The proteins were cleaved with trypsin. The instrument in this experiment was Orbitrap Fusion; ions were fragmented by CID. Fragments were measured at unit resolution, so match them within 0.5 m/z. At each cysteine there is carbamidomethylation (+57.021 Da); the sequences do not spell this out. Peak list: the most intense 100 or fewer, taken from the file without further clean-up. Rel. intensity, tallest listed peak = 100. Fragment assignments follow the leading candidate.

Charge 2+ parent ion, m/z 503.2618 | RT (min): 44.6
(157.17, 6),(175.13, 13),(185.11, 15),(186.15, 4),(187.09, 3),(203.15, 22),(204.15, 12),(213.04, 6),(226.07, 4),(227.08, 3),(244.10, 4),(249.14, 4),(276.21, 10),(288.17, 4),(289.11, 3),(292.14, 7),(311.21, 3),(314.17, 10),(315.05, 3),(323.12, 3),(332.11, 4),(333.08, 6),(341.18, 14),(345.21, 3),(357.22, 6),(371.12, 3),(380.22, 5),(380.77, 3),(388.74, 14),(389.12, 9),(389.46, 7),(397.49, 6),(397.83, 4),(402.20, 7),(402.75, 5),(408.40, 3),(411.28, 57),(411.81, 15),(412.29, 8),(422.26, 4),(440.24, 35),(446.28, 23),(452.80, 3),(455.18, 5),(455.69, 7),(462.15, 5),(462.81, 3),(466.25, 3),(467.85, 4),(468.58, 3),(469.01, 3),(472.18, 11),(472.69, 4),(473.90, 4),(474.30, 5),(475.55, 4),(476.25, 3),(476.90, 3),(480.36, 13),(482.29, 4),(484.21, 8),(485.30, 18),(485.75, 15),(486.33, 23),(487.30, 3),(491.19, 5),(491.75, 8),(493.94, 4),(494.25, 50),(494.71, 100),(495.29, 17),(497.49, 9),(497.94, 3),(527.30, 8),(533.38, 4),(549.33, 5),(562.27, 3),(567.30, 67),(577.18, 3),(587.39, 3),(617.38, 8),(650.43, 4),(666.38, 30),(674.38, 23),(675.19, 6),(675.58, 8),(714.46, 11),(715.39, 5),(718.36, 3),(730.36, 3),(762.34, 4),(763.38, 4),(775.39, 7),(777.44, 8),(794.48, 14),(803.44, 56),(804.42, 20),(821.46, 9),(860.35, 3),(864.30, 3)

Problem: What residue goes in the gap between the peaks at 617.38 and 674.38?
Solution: A difference of 57.00 is observed; it matches glycine (G), residue mass 57.02.

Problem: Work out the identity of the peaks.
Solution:
  175.13 y1 or a2
  185.11 b2-H2O
  203.15 b2
  276.21 y2
  314.17 b3-H2O
  332.11 b3
  371.12 b4-H2O
  389.12 b4 or y3
  484.21 b5-H2O
  494.25 precursor-H2O²⁺
  617.38 y5
  674.38 y6
  675.19 y6+i
  730.36 b7
  803.44 y7
  804.42 y7+i

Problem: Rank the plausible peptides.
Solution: TTEGLDITR - high

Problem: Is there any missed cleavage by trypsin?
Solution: No missed cleavages.

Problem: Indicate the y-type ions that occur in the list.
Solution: y2, y5, y6 and y7.